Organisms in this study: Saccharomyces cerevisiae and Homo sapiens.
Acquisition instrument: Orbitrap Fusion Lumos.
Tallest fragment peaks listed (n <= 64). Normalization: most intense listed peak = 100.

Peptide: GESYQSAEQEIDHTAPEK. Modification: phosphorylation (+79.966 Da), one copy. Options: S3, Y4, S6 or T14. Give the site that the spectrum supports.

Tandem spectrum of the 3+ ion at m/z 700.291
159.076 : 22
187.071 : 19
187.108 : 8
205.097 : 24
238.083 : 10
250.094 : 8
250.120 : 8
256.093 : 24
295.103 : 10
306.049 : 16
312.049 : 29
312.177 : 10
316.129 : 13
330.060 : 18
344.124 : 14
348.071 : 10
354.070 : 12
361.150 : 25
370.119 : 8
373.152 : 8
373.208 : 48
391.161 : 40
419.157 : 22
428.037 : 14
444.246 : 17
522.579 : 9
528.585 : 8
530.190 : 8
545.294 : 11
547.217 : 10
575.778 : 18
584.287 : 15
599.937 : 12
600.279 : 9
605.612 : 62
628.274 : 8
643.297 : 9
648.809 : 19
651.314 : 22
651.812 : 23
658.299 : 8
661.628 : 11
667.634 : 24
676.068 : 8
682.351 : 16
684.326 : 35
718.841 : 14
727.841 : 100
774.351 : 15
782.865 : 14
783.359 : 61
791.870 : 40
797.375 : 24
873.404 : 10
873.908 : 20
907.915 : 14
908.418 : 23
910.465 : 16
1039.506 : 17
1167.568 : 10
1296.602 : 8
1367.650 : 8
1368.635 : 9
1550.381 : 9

Position of the modification: S3. Written out: GES(+79.97)YQSAEQEIDHTAPEK. It is S3, and not Y4, that fits b(3) at 354.070 and y(15)++ at 873.404. The evidence from b(3) at 354.070, y(13)++ at 727.841 and y(14)++ at 791.870 fits S3 and not S6. Ion(s) y(12)++ at 684.326, y(13)++ at 727.841 and y(14)++ at 791.870: match for S3, no match for T14.

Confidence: near certain, 99%
Identified fragments: 159.076 (a(2)) | 187.071 (b(2)) | 187.108 (y(3)++) | 256.093 (b(3)-H3PO4) | 354.070 (b(3)) | 373.208 (y(3)) | 419.157 (b(4)-H3PO4) | 444.246 (y(4)) | 545.294 (y(5)) | 547.217 (b(5)-H3PO4) | 575.778 (y(10)-NH3++) | 584.287 (y(10)++) | 648.809 (y(11)++) | 667.634 (precursor-H3PO4+++) | 682.351 (y(6)) | 684.326 (y(12)++) | 718.841 (y(13)-H2O++) | 727.841 (y(13)++) | 782.865 (y(14)-H2O++) | 783.359 (y(14)-NH3++) | 791.870 (y(14)++) | 797.375 (y(7)) | 873.404 (y(15)++) | 873.908 (y(15)++ iso1) | 907.915 (y(16)-H3PO4++) | 908.418 (y(16)-H3PO4++ iso1) | 910.465 (y(8)) | 1039.506 (y(9)) | 1167.568 (y(10)) | 1296.602 (y(11)) | 1367.650 (y(12)) | 1368.635 (y(12) iso1)